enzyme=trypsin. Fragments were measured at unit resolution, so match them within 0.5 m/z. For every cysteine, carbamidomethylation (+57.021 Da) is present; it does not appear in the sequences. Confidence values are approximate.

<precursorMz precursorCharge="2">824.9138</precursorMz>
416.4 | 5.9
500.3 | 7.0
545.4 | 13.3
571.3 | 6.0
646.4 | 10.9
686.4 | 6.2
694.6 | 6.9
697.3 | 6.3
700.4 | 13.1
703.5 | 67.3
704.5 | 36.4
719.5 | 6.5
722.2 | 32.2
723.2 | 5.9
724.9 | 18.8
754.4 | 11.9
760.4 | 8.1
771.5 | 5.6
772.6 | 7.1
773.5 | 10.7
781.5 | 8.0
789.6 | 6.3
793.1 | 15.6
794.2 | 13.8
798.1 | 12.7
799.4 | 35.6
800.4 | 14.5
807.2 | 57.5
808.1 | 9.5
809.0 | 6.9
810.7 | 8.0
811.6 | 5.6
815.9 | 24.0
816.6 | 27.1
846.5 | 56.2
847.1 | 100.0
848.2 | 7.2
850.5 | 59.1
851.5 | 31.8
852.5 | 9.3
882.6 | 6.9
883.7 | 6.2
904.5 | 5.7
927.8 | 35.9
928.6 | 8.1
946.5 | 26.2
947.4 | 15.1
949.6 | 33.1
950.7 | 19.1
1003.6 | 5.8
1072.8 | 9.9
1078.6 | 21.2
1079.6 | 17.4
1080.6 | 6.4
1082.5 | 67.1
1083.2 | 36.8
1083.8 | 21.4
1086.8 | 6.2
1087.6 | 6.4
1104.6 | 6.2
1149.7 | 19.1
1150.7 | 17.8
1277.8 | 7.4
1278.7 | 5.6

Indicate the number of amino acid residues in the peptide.
The peptide is 15 residues long.

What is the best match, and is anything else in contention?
{"LEEGAAEVFGTELQR": 0.99}

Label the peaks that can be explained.
y3 (416.4), y4 (545.4), y5 (646.4), y6 (703.5), y7 (850.5), y8 (949.6), y9 (1078.6), y10 (1149.7), y12 (1277.8), b5 (500.3), b6 (571.3), b7 (700.4), b8 (799.4), b9 (946.5), b10 (1003.6), b11 (1104.6), y6-17 (686.4), b8-18 (781.5), b11-17 (1087.6), a8 (771.5), p-18(2+) (815.9), y6 isotope (704.5), b8 isotope (800.4), y7 isotope (851.5), b9 isotope (947.4), y8 isotope (950.7), y9 isotope (1079.6), y12 isotope (1278.7)

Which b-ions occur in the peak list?
b5, b6, b7, b8, b9, b10 and b11.

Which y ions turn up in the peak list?
y3, y4, y5, y6, y7, y8, y9, y10 and y12.

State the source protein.
Protein CLP1 homolog (CHLRE_03g194800v5, A0A2K3DYJ8), residues 34 to 48.

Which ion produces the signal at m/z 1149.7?
Peak at m/z 1149.7, assigned y10: the last 10 residues (AEVFGTELQR), charge 1+.